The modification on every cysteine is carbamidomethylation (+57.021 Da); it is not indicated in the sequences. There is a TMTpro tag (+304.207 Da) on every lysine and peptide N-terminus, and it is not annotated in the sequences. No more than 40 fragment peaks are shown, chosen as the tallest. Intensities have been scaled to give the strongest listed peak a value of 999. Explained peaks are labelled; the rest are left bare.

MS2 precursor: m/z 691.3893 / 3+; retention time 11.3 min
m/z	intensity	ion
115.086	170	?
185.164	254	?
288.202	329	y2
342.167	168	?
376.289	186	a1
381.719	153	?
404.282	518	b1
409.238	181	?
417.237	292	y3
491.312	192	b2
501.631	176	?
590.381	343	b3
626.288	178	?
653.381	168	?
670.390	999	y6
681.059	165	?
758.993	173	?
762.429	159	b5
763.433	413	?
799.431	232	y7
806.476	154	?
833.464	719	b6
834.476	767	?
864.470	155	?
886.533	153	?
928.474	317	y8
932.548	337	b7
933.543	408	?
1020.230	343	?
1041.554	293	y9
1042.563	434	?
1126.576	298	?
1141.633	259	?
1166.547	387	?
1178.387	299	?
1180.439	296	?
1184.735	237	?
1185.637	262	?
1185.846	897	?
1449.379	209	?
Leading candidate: VSVN[Deamidated]GAVVLEEPVGELR
Confidence: probable
Modified residues: deamidation on N4
Protein match: Phosphoribosylformylglycinamidine synthase (PFAS, O15067)
Observed mass: 2071.146 Da
Residues the ladder does not order: N4-G5, P12-G14, L16-R17

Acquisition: Sample origin: Homo sapiens. The sample: run type: fraction series; material: spinal cord tissue; extract: high-pH reversed-phase peptide fraction; fraction: 54. Proteins were digested with trypsin. Spectra from Orbitrap Astral, fragmentation method HCD.